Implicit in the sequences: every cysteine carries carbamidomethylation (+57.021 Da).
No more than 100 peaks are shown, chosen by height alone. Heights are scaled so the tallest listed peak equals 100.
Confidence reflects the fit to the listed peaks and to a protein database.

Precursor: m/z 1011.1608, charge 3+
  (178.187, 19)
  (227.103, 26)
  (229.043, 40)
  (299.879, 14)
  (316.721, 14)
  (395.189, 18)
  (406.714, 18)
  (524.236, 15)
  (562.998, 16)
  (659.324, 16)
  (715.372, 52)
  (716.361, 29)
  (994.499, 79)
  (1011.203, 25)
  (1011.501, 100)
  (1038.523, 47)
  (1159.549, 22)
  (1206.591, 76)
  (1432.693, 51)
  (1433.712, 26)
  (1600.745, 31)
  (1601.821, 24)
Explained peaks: 994.50 y(9) | 716.36 y(13)++ | 715.37 b(7) | 406.71 b(8)++ | 1038.52 b(10) | 1206.59 b(12) | 1432.69 b(14) | 227.10 internal-PE | 395.19 internal-APPE
Ranked matches:
1. SRLESAAPPEPAPEPAPQPDPRPDSQPTP	probable, 90%
Precursor error: -2.5 ppm
Share of listed intensity explained: 52%
Backbone bonds with an ion: 7 of 28
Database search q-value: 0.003
Source protein: Proline-rich transmembrane protein 2 (PRRT2, Q7Z6L0)
Location: 124-152
Species: Homo sapiens
Precursor neutral mass: 3030.461 Da
Termini: one end was not made by the enzyme

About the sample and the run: Taxon: Homo sapiens. Sample conditions: material: frontal cortex; clinical group: Alzheimer's disease. For digestion, Lys-N was used. Instrument used: Orbitrap Eclipse. Fragmentation used: HCD.